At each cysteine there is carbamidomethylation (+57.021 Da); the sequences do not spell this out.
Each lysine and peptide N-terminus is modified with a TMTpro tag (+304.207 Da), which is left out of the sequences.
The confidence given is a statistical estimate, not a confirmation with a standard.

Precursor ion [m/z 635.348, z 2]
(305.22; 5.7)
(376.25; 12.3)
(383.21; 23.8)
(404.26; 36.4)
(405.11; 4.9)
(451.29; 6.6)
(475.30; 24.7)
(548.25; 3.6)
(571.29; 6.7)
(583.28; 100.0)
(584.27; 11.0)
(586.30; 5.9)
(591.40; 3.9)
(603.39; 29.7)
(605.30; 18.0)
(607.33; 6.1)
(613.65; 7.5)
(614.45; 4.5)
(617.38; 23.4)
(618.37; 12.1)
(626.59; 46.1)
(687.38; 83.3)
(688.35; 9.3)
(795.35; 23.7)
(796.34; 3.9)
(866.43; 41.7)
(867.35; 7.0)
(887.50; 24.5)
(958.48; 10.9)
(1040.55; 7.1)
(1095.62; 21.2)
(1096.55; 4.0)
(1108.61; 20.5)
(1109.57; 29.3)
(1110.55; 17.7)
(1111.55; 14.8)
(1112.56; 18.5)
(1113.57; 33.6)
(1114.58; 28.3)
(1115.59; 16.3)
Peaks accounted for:
383.21,y3
583.28,y5
795.35,y7
866.43,y8
404.26,b1
475.30,b2
687.38,b4
887.50,b6
958.48,b7
1095.62,b8
548.25,b8²⁺
376.25,a1
626.59,precursor-H2O²⁺
405.11,b1 isotope
584.27,y5 isotope
688.35,b4 isotope
796.34,y7 isotope
867.35,y8 isotope
1096.55,b8 isotope
Hits:
1. VAPDAEAHR	99%
Mods: only the fixed ones
Explained intensity: 61%
Bond coverage: 6 of 8
From protein: Chondroitin sulfate proteoglycan 4 (Cspg4, Q00657)
Residues: 1529-1537
Species: Rattus norvegicus
Measured neutral mass: 1268.681 Da
Residues the ladder does not order: P3-D4, A5-E6

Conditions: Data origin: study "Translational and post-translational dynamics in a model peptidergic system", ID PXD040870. Sample origin: Rattus norvegicus. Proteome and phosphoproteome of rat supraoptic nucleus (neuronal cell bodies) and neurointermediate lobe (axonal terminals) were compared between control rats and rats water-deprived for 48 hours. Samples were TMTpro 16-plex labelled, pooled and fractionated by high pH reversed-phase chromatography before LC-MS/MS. Recorded for this sample: strain: Sprague Dawley; material: supraoptic nucleus (neuronal cell bodies); group: treatments mixed within TMT plex: control and 48 h water deprivation; fraction: 13. Protease: trypsin. These are CID spectra acquired on Orbitrap Fusion Lumos. The fragment scans are low resolution (about ±0.5 m/z).